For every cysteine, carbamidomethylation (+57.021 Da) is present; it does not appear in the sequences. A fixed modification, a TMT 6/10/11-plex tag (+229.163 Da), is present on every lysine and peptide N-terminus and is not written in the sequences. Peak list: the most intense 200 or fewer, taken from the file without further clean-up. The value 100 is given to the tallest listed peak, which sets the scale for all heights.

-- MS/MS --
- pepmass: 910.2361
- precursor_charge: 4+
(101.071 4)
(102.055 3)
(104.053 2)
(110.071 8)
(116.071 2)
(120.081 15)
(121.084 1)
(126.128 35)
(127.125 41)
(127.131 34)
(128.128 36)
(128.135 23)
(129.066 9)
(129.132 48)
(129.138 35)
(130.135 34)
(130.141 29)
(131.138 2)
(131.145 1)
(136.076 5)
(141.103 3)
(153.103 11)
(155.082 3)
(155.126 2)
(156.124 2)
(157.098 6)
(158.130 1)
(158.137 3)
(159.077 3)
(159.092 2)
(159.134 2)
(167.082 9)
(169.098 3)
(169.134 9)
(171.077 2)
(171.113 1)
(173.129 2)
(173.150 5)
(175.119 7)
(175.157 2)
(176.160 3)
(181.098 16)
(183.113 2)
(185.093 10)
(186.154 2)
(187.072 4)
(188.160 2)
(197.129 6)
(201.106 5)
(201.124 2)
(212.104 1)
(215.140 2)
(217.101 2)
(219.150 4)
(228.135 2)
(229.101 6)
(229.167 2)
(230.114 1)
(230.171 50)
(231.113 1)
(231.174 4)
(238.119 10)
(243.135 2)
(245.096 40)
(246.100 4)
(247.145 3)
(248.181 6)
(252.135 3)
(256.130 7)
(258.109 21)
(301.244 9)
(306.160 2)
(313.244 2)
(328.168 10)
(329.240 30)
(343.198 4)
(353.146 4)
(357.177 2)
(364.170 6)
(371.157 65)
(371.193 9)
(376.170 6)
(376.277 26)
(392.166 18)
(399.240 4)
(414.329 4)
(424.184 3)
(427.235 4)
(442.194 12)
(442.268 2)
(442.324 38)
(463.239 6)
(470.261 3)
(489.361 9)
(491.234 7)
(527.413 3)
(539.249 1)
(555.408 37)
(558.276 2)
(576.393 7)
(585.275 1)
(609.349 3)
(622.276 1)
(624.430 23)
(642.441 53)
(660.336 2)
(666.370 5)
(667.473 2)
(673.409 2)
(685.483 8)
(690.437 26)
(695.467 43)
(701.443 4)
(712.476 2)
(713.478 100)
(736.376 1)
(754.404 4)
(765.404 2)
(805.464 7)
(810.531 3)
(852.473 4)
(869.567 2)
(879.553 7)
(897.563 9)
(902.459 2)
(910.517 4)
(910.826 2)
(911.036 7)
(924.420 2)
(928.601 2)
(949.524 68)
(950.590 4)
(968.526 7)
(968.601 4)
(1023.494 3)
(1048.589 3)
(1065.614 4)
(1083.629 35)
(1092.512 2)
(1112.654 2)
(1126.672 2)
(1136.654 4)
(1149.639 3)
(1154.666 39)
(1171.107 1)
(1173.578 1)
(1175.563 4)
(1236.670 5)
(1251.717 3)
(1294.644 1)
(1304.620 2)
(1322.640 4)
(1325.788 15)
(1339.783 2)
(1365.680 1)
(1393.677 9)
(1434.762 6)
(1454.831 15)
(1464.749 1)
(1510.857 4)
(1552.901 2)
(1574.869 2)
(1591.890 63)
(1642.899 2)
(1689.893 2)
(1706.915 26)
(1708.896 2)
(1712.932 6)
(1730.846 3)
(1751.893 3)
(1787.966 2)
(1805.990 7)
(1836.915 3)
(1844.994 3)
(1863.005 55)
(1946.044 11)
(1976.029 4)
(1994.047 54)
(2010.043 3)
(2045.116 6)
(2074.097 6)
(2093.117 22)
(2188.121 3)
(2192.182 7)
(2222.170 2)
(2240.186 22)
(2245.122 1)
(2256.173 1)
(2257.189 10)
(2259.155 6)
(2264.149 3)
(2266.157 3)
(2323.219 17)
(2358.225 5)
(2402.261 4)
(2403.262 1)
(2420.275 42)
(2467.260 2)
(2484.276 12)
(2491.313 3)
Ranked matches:
1. VIISAPSADAPM[Oxidation]FVMGVN[Deamidated]HEKYDNSLK (prob. 0.85)
2. VIISAPSADAPMFVM[Oxidation]GVN[Deamidated]HEKYDNSLK (prob. 0.10)
These differ only in where the modification sits.
PTMs: oxidation on M12 and deamidation on N18 | Intensity explained: 78% | Cleavages seen: 26 of 26 | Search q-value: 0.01 | Protein: Glyceraldehyde-3-phosphate dehydrogenase (GAPDH, P04406) | Order not fixed by the main ion series: none
Peak identities (first sequence):
- 376.277: y1 +K
- 489.361: y2 +L
- 576.393: y3 +S
- 690.437: y4 +N
- 805.464: y5 +D
- 968.526: y6 +Y
- 1325.788: y7 +K
- 1454.831: y8 +E
- 1591.890: y9 +H
- 1706.915: y10 +N[Deamidated]
- 1805.990: y11 +V
- 1863.005: y12 +G
- 1994.047: y13 +M
- 2093.117: y14 +V
- 2240.186: y15 +F
- 2484.276: y17 +PM[Oxidation]
- 329.240: b1 +V
- 442.324: b2 +I
- 555.408: b3 +I
- 642.441: b4 +S
- 713.478: b5 +A
- 810.531: b6 +P
- 897.563: b7 +S
- 968.601: b8 +A
- 1083.629: b9 +D
- 1154.666: b10 +A
- 1251.717: b11 +P
- 673.409: y4-NH3
- 1574.869: y9-NH3
- 1689.893: y10-NH3
- 1787.966: y11-H2O
- 1844.994: y12-H2O
- 1976.029: y13-H2O
- 2222.170: y15-H2O
- 2323.219: y16-CH4SO
- 2420.275: y17-CH4SO
- 2467.260: y17-NH3
- 2491.313: y18-CH4SO
- 624.430: b4-H2O
- 695.467: b5-H2O
- 879.553: b7-H2O
- 950.590: b8-H2O
- 1065.614: b9-H2O
- 1136.654: b10-H2O
- 301.244: a1
- 414.329: a2
- 527.413: a3
- 685.483: a5
- 869.567: a7
- 1126.672: a10
- 141.103: internal-AP-CO
- 157.098: internal-GV
- 159.077: internal-SA
- 167.082: internal-PS-H2O
- 169.098: internal-AP
- 173.129: internal-IS-CO
- 183.113: internal-IS-H2O
- 185.093: internal-PS
- 187.072: internal-AD
- 201.124: internal-IS
- 217.101: internal-PM[Oxidation]-CO
- 219.150: internal-FV-CO
- 231.113: internal-VM
- 238.119: internal-SAP-H2O
- 245.096: internal-PM[Oxidation]
- 247.145: internal-FV
- 256.130: internal-SAP
- 258.109: internal-ADA
- 371.157: internal-PSAD
- 392.166: internal-PM[Oxidation]F
- 442.194: internal-PSADA
- 491.234: internal-PM[Oxidation]FV
- 539.249: internal-PSADAP
- 622.276: internal-PM[Oxidation]FVM
- 765.404: internal-EKYD
- 102.055: imm(E)
- 104.053: imm(M)
- 110.071: imm(H)
- 120.081: imm(F)
- 136.076: imm(Y)
- 230.171: tag ion
- 126.128: reporter
- 127.125: reporter
- 127.131: reporter
- 128.128: reporter
- 128.135: reporter
- 129.132: reporter
- 129.138: reporter
- 130.135: reporter
- 130.141: reporter
- 131.138: reporter
- 131.145: reporter
- 121.084: imm(F) iso1
- 231.174: tag ion iso1
- 246.100: internal-PM[Oxidation] iso1

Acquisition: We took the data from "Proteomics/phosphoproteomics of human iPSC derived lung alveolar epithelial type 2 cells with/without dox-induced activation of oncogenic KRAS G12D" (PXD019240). Source organism: Homo sapiens. Recorded for this sample: strain: iPSC line with NKX2-1 GFP and SFTPC tdTomato reporters; material: iPSC-derived alveolar epithelial type 2 cells; genotype: doxycycline-inducible KRAS G12D in AAVS1; extract: whole proteome; tmt mix: doxycycline vs vehicle. Protein cleavage by trypsin. The experiment used Q Exactive HF-X as its mass spectrometer. Charge deconvolution was applied to those fragments whose charge was readable.